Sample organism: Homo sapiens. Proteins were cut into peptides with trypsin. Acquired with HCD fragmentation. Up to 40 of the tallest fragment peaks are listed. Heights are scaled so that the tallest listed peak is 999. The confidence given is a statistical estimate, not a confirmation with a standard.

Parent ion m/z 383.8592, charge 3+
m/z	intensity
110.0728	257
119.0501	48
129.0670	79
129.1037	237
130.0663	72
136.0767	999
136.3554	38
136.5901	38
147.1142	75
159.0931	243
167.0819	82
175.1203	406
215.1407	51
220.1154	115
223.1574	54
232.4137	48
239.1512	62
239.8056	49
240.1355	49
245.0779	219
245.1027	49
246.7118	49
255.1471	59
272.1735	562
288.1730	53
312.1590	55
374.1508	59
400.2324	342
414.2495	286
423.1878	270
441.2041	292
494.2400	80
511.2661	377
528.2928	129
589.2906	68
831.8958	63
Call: EDITYQQPR [0.99]
Modifications: none; Formula: C49H76N14O18; Precursor mass error: +8.3 ppm; Matched intensity: 58%; Protein: Alpha-ketoglutarate-dependent dioxygenase alkB homolog 3 (ALKBH3, Q96Q83); Residues: 123-131; Protein's organism: Homo sapiens
Peak labels: 136.0767 imm Y, 136.5901 y2²⁺, 175.1203 y1, 215.1407 internal IT, 245.0779 b2, 255.1471 y2-NH3, 272.1735 y2, 400.2324 y3, 441.2041 b4-H2O, 511.2661 y4-NH3, 528.2928 y4